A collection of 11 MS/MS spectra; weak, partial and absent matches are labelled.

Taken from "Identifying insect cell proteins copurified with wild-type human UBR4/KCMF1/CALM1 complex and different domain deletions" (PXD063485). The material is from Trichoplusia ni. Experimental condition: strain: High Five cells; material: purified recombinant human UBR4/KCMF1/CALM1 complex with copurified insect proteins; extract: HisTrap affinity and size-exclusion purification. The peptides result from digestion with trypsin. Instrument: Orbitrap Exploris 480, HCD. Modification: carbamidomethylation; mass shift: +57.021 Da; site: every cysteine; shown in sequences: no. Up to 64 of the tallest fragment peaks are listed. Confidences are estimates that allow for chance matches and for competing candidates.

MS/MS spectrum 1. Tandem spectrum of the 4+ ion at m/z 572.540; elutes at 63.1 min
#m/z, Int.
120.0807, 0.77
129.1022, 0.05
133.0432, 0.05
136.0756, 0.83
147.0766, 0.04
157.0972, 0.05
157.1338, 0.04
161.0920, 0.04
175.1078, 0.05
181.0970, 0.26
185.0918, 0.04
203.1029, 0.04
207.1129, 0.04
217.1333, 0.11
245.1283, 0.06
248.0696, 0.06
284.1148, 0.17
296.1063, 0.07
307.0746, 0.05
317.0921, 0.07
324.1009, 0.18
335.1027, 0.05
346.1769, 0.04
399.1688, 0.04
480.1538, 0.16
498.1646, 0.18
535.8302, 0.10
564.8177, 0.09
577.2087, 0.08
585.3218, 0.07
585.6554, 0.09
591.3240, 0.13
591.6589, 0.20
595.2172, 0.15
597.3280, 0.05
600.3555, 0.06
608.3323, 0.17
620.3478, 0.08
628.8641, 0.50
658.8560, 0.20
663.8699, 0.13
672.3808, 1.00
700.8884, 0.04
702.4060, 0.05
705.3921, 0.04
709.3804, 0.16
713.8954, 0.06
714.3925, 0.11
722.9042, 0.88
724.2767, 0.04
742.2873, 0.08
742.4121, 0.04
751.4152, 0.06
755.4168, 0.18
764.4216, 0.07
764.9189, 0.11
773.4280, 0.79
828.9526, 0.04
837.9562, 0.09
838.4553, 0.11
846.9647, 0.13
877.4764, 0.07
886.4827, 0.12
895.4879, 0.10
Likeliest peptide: YCSSPFTTSGELVRHVRYK
Probability correct: 0.99
Other candidates: none in contention
Modifications: only the fixed ones
Elemental formula: C101H155N29O30S
Share of listed intensity explained: 78%
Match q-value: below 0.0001
Organism: Trichoplusia ni
Measured neutral mass: 2286.131 Da
Ions assigned: imm(F) (120.0807) | y1-H2O (129.1022) | imm(C(cam)) (133.0432) | imm(Y) (136.0756) | y2-NH3 2+ (147.0766) | internal SP-CO (157.0972) | internal TT-CO (175.1078) | internal SP (185.0918) | internal TT (203.1029) | internal PF-CO (217.1333) | internal PF (245.1283) | internal CS (248.0696) | a2 (296.1063) | internal CSS-H2O (317.0921) | b2 (324.1009) | internal CSS (335.1027) | internal PFT (346.1769) | b4-H2O (480.1538) | b4 (498.1646) | y8 2+ (535.8302) | b5-H2O (577.2087) | b5 (595.2172) | y15 3+ (597.3280) | y9 2+ (600.3555) | y10-NH3 2+ (620.3478) | y10 2+ (628.8641) | y11-NH3 2+ (663.8699) | y11 2+ (672.3808) | y5 (702.4060) | y12-H2O 2+ (713.8954) | y12-NH3 2+ (714.3925) | y12 2+ (722.9042) | b6-H2O (724.2767) | b6 (742.2873) | y13-H2O 2+ (764.4216) | y13-NH3 2+ (764.9189) | y13 2+ (773.4280) | y14-H2O 2+ (837.9562) | y14-NH3 2+ (838.4553) | y14 2+ (846.9647) | y15-H2O 2+ (886.4827) | y15 2+ (895.4879)

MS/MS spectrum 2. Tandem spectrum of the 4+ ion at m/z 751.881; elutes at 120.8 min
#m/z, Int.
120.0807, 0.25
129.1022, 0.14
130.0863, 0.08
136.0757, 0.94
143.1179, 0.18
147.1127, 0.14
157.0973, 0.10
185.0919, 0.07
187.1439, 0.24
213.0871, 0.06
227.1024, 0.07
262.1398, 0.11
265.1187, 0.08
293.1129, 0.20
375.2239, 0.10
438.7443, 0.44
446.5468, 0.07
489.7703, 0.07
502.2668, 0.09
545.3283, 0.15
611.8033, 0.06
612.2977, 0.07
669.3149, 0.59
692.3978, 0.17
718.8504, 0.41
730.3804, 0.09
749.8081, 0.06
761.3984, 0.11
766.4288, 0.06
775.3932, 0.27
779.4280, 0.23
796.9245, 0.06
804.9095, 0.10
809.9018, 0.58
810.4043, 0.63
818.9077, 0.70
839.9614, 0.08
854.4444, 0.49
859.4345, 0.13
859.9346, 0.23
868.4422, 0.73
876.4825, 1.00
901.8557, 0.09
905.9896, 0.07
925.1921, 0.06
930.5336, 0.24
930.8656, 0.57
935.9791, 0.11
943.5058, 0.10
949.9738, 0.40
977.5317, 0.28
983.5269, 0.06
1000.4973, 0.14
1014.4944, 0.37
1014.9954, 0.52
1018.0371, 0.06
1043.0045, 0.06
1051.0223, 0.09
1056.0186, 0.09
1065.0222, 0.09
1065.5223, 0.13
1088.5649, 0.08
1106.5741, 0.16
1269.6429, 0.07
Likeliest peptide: DDRYFARLGQDVLSVYETPSFGLLDK
Probability correct: 0.99
Other candidates: none in contention
Modifications: none
Elemental formula: C136H206N34O43
Share of listed intensity explained: 76%
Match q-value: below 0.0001
Organism: Trichoplusia ni
Measured neutral mass: 3003.495 Da
Ions assigned: imm(F) (120.0807) | y1-H2O (129.1022) | y1-NH3 (130.0863) | imm(Y) (136.0757) | y1 (147.1127) | internal PS-CO (157.0973) | internal PS (185.0919) | y2 (262.1398) | internal YE-CO (265.1187) | internal YE (293.1129) | y3 (375.2239) | y8 2+ (438.7443) | b11 3+ (446.5468) | internal PSFGL (502.2668) | y5 (545.3283) | b10 2+ (611.8033) | b11 2+ (669.3149) | y6 (692.3978) | b12 2+ (718.8504) | b13 2+ (775.3932) | y7 (779.4280) | b14-H2O 2+ (809.9018) | b14-H2O 2+ iso1 (810.4043) | b14 2+ (818.9077) | b15-H2O 2+ (859.4345) | b15-NH3 2+ (859.9346) | b15 2+ (868.4422) | y8 (876.4825) | b16 2+ (949.9738) | y9 (977.5317) | b17 2+ (1014.4944) | b17 2+ iso1 (1014.9954) | b18-H2O 2+ (1056.0186) | b18 2+ (1065.0222) | b18 2+ iso1 (1065.5223) | y10-H2O (1088.5649) | y10 (1106.5741) | y11 (1269.6429)

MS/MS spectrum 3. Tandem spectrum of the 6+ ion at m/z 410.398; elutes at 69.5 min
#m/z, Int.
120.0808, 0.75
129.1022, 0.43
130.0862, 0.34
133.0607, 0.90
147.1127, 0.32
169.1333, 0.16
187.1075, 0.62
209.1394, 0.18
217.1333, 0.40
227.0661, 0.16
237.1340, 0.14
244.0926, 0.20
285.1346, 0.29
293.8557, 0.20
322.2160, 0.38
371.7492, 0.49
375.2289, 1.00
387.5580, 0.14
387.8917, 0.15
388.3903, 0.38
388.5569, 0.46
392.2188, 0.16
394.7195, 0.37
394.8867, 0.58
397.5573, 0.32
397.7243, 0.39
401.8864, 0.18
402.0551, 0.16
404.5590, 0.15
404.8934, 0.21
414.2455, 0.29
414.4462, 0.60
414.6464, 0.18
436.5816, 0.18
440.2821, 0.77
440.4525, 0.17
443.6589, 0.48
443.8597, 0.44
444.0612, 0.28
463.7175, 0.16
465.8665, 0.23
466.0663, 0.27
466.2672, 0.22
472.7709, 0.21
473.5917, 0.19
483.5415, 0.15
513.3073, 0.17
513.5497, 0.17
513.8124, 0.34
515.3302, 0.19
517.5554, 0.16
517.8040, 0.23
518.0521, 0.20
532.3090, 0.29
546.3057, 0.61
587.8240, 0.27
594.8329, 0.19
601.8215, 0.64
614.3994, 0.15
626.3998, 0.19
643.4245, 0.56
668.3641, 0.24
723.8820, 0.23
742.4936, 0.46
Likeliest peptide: DQFHIRMRLHPFHVIRINK
Probability correct: 0.90
Other candidates: none in contention
Modifications: none
Elemental formula: C112H177N37O24S
Share of listed intensity explained: 32%
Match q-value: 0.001
Organism: Trichoplusia ni
Measured neutral mass: 2456.344 Da
Ions assigned: imm(F) (120.0808) | y1-H2O (129.1022) | y1-NH3 (130.0862) | y1 (147.1127) | b2-NH3 (227.0661) | b2 (244.0926) | y7 3+ (293.8557) | y5 2+ (322.2160) | y6 2+ (371.7492) | y9 3+ (375.2289) | y7 2+ (440.2821) | y8 2+ (513.8124) | y5-NH3 (626.3998) | y5 (643.4245) | y6 (742.4936)

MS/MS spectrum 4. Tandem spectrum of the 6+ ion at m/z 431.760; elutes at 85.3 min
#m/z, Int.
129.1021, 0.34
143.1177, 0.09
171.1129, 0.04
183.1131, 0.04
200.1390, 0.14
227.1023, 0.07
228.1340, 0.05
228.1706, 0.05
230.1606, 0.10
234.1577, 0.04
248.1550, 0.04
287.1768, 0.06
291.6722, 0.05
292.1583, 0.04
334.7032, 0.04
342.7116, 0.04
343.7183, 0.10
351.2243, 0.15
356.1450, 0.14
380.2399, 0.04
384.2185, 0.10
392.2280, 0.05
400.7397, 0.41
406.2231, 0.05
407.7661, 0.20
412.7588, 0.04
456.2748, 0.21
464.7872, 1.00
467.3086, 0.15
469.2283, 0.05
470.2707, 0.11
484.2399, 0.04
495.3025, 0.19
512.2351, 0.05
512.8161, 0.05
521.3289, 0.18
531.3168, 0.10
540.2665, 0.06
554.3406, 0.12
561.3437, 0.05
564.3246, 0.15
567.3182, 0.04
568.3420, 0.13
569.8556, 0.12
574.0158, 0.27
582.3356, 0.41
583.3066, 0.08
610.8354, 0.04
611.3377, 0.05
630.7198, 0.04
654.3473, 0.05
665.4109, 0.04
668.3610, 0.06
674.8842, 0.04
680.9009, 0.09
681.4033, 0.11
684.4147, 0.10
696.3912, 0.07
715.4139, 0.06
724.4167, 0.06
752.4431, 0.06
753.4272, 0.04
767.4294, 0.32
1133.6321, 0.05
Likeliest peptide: VKPEEIAVPRLQSPLNILERRK
Probability correct: 0.99
Other candidates: none in contention
Modifications: none
Elemental formula: C115H201N35O32
Share of listed intensity explained: 70%
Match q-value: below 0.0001
Organism: Trichoplusia ni
Measured neutral mass: 2584.516 Da
Ions assigned: y1-H2O (129.1021) | internal AV-CO (143.1177) | internal AV (171.1129) | internal LN-CO (200.1390) | internal PE (227.1023) | internal LN (228.1340) | b2 (228.1706) | y3 2+ (230.1606) | b5 2+ (292.1583) | y5-NH3 2+ (342.7116) | y5 2+ (351.2243) | internal PEE (356.1450) | y9 3+ (380.2399) | b7 2+ (384.2185) | y6 2+ (407.7661) | y7-NH3 2+ (456.2748) | y7 2+ (464.7872) | internal PEEI (469.2283) | internal KPEE (484.2399) | internal PRLQ (495.3025) | y8-NH3 2+ (512.8161) | y8 2+ (521.3289) | internal PEEIA (540.2665) | y9-NH3 2+ (561.3437) | y9 2+ (569.8556) | y14 3+ (574.0158) | internal PRLQS (582.3356) | b5 (583.3066) | y16 3+ (630.7198) | b12 2+ (680.9009) | b12 2+ iso1 (681.4033) | y5-NH3 (684.4147) | b6 (696.3912) | b13-H2O 2+ (715.4139) | b13 2+ (724.4167) | b7 (767.4294)

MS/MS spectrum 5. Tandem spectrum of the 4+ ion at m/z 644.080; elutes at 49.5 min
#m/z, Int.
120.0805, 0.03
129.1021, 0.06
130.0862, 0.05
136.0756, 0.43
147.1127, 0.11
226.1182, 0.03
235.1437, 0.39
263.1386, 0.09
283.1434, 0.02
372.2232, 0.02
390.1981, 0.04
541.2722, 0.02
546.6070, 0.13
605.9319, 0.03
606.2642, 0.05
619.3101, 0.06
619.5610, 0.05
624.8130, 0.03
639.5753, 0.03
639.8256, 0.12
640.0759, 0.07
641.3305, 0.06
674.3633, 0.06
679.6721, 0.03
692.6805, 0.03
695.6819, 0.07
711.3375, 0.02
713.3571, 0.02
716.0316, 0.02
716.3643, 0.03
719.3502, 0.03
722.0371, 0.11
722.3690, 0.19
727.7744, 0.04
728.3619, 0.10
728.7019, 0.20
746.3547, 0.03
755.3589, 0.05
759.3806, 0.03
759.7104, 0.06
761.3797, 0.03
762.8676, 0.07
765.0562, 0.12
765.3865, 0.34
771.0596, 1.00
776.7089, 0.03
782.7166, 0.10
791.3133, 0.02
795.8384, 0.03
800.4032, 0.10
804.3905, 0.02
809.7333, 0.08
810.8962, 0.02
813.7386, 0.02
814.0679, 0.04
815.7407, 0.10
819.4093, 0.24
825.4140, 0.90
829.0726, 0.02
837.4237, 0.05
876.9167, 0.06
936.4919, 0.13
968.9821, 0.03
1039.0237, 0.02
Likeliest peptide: VYFARALDLSSHTRARHSDNEK
Probability correct: 0.90
Other candidates: none in contention
Modifications: none
Elemental formula: C110H173N37O35
Share of listed intensity explained: 71%
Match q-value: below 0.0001
Organism: Trichoplusia ni
Measured neutral mass: 2572.291 Da
Ions assigned: imm(F) (120.0805) | y1-H2O (129.1021) | y1-NH3 (130.0862) | imm(Y) (136.0756) | y1 (147.1127) | a2 (235.1437) | b2 (263.1386) | y3 (390.1981) | y14 3+ (546.6070) | y21 4+ (619.3101) | y21 4+ iso1 (619.5610) | precursor-H2O 4+ (639.5753) | precursor-NH3 4+ (639.8256) | precursor-NH3 4+ iso1 (640.0759) | y12 2+ (719.3502) | y19 3+ (722.0371) | b13-H2O 2+ (722.3690) | b19 3+ (728.7019) | y13 2+ (762.8676) | y20 3+ (771.0596) | b21 3+ (809.7333) | y14-NH3 2+ (810.8962) | y14 2+ (819.4093) | y21 3+ (825.4140) | y15 2+ (876.9167) | b8 (936.4919) | y17 2+ (968.9821)

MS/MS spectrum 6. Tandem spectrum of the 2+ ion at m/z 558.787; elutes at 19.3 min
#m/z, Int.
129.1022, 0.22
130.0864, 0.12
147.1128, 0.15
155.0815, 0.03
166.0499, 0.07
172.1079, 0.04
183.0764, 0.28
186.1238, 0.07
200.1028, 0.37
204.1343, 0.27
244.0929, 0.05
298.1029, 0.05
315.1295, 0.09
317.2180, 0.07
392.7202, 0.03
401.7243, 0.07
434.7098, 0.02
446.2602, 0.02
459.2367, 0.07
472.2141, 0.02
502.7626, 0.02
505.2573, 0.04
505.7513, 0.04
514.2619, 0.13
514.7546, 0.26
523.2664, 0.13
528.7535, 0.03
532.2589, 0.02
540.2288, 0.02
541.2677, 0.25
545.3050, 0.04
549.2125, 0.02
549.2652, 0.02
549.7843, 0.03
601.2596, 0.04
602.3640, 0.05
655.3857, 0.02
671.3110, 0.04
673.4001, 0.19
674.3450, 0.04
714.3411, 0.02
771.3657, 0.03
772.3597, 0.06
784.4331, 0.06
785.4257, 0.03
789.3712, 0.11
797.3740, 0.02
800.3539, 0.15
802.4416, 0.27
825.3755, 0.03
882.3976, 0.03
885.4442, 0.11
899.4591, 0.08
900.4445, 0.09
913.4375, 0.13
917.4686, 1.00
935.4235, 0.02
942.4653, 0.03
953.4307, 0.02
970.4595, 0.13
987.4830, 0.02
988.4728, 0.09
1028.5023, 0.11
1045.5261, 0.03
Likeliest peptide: AQDEARELGK
Probability correct: 0.99
Other candidates: none in contention
Modifications: none
Elemental formula: C45H77N15O18
Share of listed intensity explained: 82%
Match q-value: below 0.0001
Organism: Trichoplusia ni
Measured neutral mass: 1115.559 Da
Ions assigned: y1-H2O (129.1022) | y1-NH3 (130.0864) | y1 (147.1128) | a2 (172.1079) | b2-NH3 (183.0764) | y2-H2O (186.1238) | b2 (200.1028) | y2 (204.1343) | internal QD (244.0929) | b3-NH3 (298.1029) | b3 (315.1295) | y3 (317.2180) | y7-H2O 2+ (392.7202) | y7 2+ (401.7243) | y4 (446.2602) | y8 2+ (459.2367) | internal DEAR (472.2141) | y9-H2O 2+ (514.2619) | y9-NH3 2+ (514.7546) | y9 2+ (523.2664) | precursor-H2O 2+ (549.7843) | y5 (602.3640) | y6-H2O (655.3857) | b6 (671.3110) | y6 (673.4001) | a7 (772.3597) | y7-H2O (784.4331) | b7 (800.3539) | y7 (802.4416) | a8 (885.4442) | y8-H2O (899.4591) | y8-NH3 (900.4445) | b8 (913.4375) | y8 (917.4686) | a9 (942.4653) | b9-NH3 (953.4307) | b9 (970.4595) | y9-NH3 (1028.5023) | y9 (1045.5261)

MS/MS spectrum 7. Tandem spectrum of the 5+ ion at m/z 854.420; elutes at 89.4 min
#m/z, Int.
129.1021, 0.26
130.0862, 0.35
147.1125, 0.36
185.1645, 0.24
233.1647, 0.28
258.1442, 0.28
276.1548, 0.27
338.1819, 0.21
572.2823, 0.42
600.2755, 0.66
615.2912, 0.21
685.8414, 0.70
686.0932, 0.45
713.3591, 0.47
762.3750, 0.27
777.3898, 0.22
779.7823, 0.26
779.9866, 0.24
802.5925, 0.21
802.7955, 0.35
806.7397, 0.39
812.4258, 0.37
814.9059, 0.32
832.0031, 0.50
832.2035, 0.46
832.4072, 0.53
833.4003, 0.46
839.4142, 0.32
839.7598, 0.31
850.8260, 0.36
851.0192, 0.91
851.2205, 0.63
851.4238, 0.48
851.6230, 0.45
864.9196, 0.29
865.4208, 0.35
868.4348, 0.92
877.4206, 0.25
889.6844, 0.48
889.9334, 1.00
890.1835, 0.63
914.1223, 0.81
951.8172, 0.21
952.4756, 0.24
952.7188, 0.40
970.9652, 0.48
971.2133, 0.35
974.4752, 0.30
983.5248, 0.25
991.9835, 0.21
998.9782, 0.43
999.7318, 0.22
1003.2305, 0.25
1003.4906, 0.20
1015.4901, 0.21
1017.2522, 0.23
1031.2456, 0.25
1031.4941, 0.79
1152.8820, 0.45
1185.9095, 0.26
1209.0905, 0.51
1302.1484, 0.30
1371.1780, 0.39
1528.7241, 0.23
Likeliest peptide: IFDSHIVSDNTDALHSVSGFCSSNSAYTRRVIVNEIEK
Probability correct: 0.90
Other candidates: none in contention
Modifications: only the fixed ones
Elemental formula: C183H287N53O63S
Share of listed intensity explained: 47%
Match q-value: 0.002
Organism: Trichoplusia ni
Measured neutral mass: 4267.064 Da
Ions assigned: y1-H2O (129.1021) | y1-NH3 (130.0862) | y1 (147.1125) | a2 (233.1647) | y2-H2O (258.1442) | y2 (276.1548) | internal SHI (338.1819) | a5 (572.2823) | b5 (600.2755) | b11 2+ (615.2912) | b6 (713.3591) | y20 3+ (777.3898) | b7 (812.4258) | b15 2+ (833.4003) | y22 3+ (839.4142) | precursor-H2O 5+ (850.8260) | precursor-NH3 5+ (851.0192) | precursor-NH3 5+ iso1 (851.2205) | precursor-NH3 5+ iso2 (851.4238) | precursor-NH3 5+ iso3 (851.6230) | y23 3+ (868.4348) | y24 3+ (914.1223) | y25 3+ (951.8172) | y17 2+ (983.5248) | y31 3+ (1152.8820) | y32 3+ (1185.9095) | y21 2+ (1209.0905) | y23 2+ (1302.1484) | b14 (1528.7241)

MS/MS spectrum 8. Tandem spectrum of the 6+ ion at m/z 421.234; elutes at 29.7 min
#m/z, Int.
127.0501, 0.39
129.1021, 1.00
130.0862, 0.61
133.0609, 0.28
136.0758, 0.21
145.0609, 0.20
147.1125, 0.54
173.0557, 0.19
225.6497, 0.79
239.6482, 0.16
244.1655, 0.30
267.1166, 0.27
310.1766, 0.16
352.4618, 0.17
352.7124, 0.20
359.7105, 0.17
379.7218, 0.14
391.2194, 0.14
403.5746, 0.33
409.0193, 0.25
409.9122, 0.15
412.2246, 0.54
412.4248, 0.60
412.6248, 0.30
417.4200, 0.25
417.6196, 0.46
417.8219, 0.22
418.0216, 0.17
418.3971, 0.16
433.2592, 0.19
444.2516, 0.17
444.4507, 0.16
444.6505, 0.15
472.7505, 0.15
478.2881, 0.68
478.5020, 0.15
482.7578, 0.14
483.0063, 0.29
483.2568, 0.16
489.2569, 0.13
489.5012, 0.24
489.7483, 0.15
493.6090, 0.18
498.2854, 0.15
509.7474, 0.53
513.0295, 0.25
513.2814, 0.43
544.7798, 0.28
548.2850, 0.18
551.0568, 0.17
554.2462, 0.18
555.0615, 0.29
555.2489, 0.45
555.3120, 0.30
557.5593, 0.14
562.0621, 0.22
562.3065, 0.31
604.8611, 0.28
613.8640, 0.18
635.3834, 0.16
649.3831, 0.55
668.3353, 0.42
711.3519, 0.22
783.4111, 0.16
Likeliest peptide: LRAHLARHVATAHGSGEGARPVMK
Probability correct: 0.90
Other candidates: none in contention
Modifications: none
Elemental formula: C107H180N40O29S
Share of listed intensity explained: 27%
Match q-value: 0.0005
Organism: Trichoplusia ni
Measured neutral mass: 2521.360 Da
Ions assigned: y1-H2O (129.1021) | y1-NH3 (130.0862) | y1 (147.1125) | b4 2+ (239.6482) | y7 2+ (379.7218) | precursor-NH3 6+ (418.3971) | b12 3+ (433.2592) | y9 2+ (472.7505) | b4 (478.2881) | y11 2+ (544.7798) | b11-H2O 2+ (604.8611) | b11 2+ (613.8640) | b12 2+ (649.3831)

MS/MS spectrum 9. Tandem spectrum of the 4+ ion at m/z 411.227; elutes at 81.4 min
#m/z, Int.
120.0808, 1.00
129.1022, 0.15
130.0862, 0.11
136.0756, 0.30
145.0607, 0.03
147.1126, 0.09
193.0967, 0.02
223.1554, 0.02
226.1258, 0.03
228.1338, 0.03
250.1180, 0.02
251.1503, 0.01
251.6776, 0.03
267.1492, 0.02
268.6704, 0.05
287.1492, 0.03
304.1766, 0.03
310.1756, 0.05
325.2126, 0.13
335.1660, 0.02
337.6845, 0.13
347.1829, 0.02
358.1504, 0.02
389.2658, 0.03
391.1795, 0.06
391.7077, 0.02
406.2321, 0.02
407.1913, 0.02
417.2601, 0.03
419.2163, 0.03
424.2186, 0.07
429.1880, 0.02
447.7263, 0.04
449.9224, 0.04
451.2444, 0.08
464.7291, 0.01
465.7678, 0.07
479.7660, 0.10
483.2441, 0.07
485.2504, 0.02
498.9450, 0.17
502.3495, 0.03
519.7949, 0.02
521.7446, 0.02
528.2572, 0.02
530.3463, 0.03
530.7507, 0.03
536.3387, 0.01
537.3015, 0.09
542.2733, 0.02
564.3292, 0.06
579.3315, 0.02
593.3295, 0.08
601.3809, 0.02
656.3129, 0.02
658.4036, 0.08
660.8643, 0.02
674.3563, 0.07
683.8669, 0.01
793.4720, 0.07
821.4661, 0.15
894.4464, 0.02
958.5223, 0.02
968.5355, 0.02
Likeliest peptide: FFRLLAGYHINYK
Probability correct: 0.99
Other candidates: none in contention
Modifications: none
Elemental formula: C81H116N20O17
Share of listed intensity explained: 69%
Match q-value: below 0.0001
Organism: Trichoplusia ni
Measured neutral mass: 1640.879 Da
Ions assigned: imm(F) (120.0808) | y1-H2O (129.1022) | y1-NH3 (130.0862) | imm(Y) (136.0756) | y1 (147.1126) | internal HI-CO (223.1554) | b3 2+ (226.1258) | internal IN (228.1338) | internal HI (251.1503) | a2 (267.1492) | internal FR (304.1766) | y2 (310.1756) | y5 2+ (337.6845) | internal GYH (358.1504) | y3-NH3 (407.1913) | internal FRL (417.2601) | y6 2+ (419.2163) | y3 (424.2186) | internal AGYH (429.1880) | y7 2+ (447.7263) | y11 3+ (449.9224) | b3 (451.2444) | y8 2+ (483.2441) | y12 3+ (498.9450) | internal YHIN (528.2572) | internal FRLL (530.3463) | y4 (537.3015) | b4 (564.3292) | y5 (674.3563) | y7 (894.4464) | b8 (968.5355)

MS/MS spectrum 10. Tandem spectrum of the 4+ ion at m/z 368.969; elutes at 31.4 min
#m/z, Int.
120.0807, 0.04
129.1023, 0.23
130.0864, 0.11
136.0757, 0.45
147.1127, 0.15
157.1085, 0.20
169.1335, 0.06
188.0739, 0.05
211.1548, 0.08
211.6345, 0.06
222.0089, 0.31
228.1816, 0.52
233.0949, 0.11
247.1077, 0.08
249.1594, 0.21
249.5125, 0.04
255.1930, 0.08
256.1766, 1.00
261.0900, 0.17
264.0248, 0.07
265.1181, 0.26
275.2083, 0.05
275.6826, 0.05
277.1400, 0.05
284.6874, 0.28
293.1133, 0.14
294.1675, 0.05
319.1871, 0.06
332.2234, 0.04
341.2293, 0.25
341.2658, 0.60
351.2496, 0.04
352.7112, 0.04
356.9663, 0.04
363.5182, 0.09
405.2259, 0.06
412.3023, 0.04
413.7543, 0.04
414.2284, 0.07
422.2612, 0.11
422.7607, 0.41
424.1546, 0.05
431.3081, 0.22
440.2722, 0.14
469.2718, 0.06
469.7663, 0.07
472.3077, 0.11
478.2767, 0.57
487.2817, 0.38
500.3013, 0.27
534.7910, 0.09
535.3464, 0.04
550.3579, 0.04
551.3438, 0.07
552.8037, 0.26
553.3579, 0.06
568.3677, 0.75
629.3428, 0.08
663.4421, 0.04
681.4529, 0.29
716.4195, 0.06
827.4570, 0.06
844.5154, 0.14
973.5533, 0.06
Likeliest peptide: RVLMEYIHRKK
Probability correct: 0.99
Other candidates: none in contention
Modifications: none
Elemental formula: C66H113N21O15S
Share of listed intensity explained: 78%
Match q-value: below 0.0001
Organism: Trichoplusia ni
Measured neutral mass: 1471.847 Da
Ions assigned: b2-NH3 2+ (120.0807) | y1-H2O (129.1023) | y1-NH3 (130.0864) | imm(Y) (136.0757) | y1 (147.1127) | a2 (228.1816) | internal ME-CO (233.0949) | b2 (256.1766) | internal ME (261.0900) | internal EY-CO (265.1181) | y2 (275.2083) | y4 2+ (284.6874) | internal EY (293.1133) | internal HR (294.1675) | y5 2+ (341.2293) | a3 (341.2658) | b3-H2O (351.2496) | internal HRK (422.2612) | y6 2+ (422.7607) | internal MEY (424.1546) | y3 (431.3081) | a4 (472.3077) | y7-H2O 2+ (478.2767) | y7 2+ (487.2817) | b4 (500.3013) | internal IHRK (535.3464) | y4-H2O (550.3579) | y4-NH3 (551.3438) | y8 2+ (552.8037) | y4 (568.3677) | b5 (629.3428) | y5 (681.4529) | y6 (844.5154) | y7 (973.5533)

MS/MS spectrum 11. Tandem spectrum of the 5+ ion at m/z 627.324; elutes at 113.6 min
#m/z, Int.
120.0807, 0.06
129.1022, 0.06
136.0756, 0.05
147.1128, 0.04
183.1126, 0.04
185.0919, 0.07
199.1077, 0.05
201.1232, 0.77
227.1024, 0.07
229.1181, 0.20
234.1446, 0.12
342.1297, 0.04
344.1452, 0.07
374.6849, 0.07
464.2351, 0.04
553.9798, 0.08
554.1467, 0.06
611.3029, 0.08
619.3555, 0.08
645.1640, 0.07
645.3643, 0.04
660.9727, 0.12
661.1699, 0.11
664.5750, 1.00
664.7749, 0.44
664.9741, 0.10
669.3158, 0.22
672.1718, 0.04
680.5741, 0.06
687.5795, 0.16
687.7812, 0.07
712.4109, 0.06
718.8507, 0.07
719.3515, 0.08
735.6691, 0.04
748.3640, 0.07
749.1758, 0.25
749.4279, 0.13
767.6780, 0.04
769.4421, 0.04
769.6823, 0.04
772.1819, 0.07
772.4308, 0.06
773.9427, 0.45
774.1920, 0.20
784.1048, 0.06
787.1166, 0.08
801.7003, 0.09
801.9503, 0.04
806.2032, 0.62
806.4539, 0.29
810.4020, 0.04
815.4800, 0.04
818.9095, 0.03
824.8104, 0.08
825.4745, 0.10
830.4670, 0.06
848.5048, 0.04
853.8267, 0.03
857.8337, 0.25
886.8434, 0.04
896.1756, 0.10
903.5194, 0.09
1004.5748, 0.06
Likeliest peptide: DDRYFARLGQDVLSVYETPSFGLLDKK
Probability correct: 0.60
Other candidates: none in contention
Measured neutral mass: 3131.584 Da
Ions assigned: imm(F) (120.0807) | y1-H2O (129.1022) | imm(Y) (136.0756) | y1 (147.1128) | b11 2+ (669.3158) | b12 2+ (718.8507) | b12 2+ iso1 (719.3515) | b14-NH3 2+ (810.4020) | b14 2+ (818.9095) | y9 (1004.5748)